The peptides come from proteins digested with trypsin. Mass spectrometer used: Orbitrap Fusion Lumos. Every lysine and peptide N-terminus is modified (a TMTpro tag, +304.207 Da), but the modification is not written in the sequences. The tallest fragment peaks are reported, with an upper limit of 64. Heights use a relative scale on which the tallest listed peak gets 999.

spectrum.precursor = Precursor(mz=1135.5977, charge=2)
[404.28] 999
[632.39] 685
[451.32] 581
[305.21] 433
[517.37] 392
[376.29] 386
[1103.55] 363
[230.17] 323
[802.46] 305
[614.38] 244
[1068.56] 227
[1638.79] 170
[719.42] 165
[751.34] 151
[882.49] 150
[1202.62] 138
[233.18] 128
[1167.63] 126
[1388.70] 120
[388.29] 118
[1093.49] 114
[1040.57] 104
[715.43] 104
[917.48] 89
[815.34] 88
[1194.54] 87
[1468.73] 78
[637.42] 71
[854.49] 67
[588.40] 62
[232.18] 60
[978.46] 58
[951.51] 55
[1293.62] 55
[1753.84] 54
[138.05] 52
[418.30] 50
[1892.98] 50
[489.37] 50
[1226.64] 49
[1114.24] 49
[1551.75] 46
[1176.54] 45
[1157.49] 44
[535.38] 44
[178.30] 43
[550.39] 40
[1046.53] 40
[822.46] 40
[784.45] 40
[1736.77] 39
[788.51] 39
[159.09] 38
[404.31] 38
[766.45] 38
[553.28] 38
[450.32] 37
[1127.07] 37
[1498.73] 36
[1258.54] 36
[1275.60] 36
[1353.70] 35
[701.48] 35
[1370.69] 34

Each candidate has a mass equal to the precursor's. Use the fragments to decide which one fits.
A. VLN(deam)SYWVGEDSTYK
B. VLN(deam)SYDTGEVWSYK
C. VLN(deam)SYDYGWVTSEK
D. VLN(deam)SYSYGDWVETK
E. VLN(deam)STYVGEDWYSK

Best fit: A
The matched b and y ions number 20 for A, 11 for B, 10 for C, 10 for D and 8 for E.

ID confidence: 0.99
Peak annotations:
404.28 → b1
632.39 → b3
451.32 → y1
305.21 → whole tag
517.37 → b2
376.29 → a1
1103.55 → y7
802.46 → y4
614.38 → y2
1068.56 → b6
1638.79 → y11
719.42 → b4
882.49 → b5
1202.62 → y8
1167.63 → b7
1388.70 → y9
1040.57 → a6
715.43 → y3
917.48 → y5
1468.73 → b10
854.49 → a5
489.37 → a2
1551.75 → y10
1046.53 → y6
784.45 → y4-H2O
159.09 → imm. W
1127.07 → precursor-NH3^2
1353.70 → b9
1370.69 → y9-H2O